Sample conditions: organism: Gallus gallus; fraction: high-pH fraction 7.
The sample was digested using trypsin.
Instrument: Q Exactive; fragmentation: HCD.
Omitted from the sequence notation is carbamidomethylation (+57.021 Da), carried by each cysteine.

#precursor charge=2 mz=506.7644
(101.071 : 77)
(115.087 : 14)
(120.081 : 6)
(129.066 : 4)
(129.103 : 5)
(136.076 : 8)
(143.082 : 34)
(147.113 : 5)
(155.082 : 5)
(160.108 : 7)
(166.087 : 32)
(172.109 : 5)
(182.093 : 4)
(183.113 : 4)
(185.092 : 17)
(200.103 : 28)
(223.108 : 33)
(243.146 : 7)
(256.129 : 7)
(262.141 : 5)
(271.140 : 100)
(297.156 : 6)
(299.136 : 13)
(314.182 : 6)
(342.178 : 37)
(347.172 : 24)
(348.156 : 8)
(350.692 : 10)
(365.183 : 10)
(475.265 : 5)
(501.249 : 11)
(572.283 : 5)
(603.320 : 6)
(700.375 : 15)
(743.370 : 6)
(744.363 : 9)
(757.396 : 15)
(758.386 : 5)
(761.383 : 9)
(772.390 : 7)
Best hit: [+42.0106]-AAAGPGAAGTAR (90%)
Molecular formula: C41H69N15O15 | Monoisotopic mass: 1011.5098 Da | Mass error: +4.4 ppm | Share of listed intensity explained: 18% | Bonds covered: 5 of 11
Identified fragments: {"342.178": "y(8)-NH3++", "185.092": "b(2)", "757.396": "y(9)", "700.375": "y(8)", "350.692": "y(8)++", "256.129": "b(3)", "603.320": "y(7)", "475.265": "y(5)"}